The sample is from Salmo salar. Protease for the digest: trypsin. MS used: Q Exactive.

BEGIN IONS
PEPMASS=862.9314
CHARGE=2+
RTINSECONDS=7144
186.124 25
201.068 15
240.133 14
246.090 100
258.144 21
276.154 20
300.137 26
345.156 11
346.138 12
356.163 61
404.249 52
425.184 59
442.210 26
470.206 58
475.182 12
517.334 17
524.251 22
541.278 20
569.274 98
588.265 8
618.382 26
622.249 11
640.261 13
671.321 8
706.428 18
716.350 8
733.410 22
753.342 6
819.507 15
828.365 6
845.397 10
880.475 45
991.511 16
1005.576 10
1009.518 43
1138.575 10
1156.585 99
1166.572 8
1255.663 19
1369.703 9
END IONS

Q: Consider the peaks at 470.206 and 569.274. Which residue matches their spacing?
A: gap=99.068; residue=valine (V); residue mass=99.068

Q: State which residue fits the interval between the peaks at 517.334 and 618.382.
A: The step is 101.048; threonine (T) has residue mass 101.048 and matches it.

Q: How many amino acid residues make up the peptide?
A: The peptide has 14 residues.

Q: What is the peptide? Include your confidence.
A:
  (pyro)-QIMNVFEFDTIKEK (99%)

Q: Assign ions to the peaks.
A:
- int. MN, 246.09
- y2-H2O, 258.14
- y2, 276.15
- int. MNV, 345.16
- b3, 356.16
- y3, 404.25
- a4, 442.21
- b4, 470.21
- y4, 517.33
- a5, 541.28
- b5, 569.27
- y5, 618.38
- b6, 716.35
- y6, 733.41
- b7-NH3, 828.37
- y7, 880.48
- y8-H2O, 991.51
- y8, 1009.52
- y9-H2O, 1138.58
- y9, 1156.59
- y10, 1255.66
- y11, 1369.70

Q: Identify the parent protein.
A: Antithrombin-III (LOC106613587, A0A1S3T4H3), residues 120 to 133 (shared; other genes: 1).

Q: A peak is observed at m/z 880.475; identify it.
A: The peak at m/z 880.475 is assigned to y7, which represents the last 7 residues (FDTIKEK), charge 1+.

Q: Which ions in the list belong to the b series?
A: b3, b4, b5 and b6.